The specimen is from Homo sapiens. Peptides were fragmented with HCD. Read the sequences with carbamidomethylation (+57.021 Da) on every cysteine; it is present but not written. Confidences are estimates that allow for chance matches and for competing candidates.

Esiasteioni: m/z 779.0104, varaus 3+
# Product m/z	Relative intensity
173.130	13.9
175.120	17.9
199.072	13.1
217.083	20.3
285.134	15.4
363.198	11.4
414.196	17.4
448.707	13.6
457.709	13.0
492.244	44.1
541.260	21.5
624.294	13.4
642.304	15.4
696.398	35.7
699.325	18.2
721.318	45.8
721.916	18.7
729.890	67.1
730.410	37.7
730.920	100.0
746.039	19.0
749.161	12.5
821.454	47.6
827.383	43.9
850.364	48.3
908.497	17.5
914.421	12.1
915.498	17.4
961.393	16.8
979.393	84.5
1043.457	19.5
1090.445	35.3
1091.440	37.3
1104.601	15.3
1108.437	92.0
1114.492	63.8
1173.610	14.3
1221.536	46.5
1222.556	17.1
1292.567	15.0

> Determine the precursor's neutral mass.
The value is 2334.009 Da, the product of (m/z − 1.00728) and 3.

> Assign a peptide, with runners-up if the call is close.
HFQQTGQSEALEEENDETSR (confidence 0.99)

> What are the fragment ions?
y1: 175.120
internal-SE-H2O: 199.072
internal-SE: 217.083
b2: 285.134
y3: 363.198
b7++: 414.196
b8-H2O++: 448.707
b8++: 457.709
y4: 492.244
b4: 541.260
b5-H2O: 624.294
b5: 642.304
b6: 699.325
y6: 721.318
b7: 827.383
y7: 850.364
b8: 914.421
y8-H2O: 961.393
y8: 979.393
b9: 1043.457
y9-H2O: 1090.445
y9-H2O M+1: 1091.440
y9: 1108.437
b10: 1114.492
y10: 1221.536
y11: 1292.567